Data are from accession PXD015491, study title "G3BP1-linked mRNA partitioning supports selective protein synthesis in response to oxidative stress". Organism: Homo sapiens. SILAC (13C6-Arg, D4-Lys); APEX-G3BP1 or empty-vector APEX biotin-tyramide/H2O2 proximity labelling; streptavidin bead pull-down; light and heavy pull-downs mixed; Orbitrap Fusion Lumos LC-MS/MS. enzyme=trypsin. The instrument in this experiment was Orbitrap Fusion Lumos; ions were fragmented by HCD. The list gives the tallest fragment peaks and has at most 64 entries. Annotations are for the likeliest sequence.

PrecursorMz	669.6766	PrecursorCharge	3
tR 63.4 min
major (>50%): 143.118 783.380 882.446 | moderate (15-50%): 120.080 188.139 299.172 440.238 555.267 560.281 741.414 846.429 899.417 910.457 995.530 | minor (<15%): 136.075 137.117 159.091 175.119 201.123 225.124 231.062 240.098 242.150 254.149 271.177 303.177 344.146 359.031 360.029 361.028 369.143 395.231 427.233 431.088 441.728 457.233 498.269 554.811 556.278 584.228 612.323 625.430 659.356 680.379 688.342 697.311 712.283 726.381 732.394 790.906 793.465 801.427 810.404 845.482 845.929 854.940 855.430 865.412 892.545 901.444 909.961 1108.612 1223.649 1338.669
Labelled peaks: 143.118 -> a1 | 175.119 -> y1 | 231.062 -> int(DD) | 271.177 -> a2 | 299.172 -> b2 | 303.177 -> y2 | 344.146 -> int(LDD) | 427.233 -> b3 | 440.238 -> y3 | 441.728 -> y7^2+ | 457.233 -> int(LDDL) | 498.269 -> y8^2+ | 554.811 -> y9^2+ | 555.267 -> y4 | 556.278 -> b4 | 612.323 -> y10^2+ | 726.381 -> y12^2+ | 783.380 -> y6 | 790.906 -> y13^2+ | 845.929 -> y14-18^2+ | 846.429 -> y14-17^2+ | 854.940 -> y14^2+ | 865.412 -> y7-17 | 882.446 -> y7 | 899.417 -> b7 | 909.961 -> y15-18^2+ | 910.457 -> y15-17^2+ | 995.530 -> y8 | 1108.612 -> y9 | 1223.649 -> y10 | 1338.669 -> y11
Top hit: [Carbamidomethyl]-LQQELDDLLVDLDHQR - 70%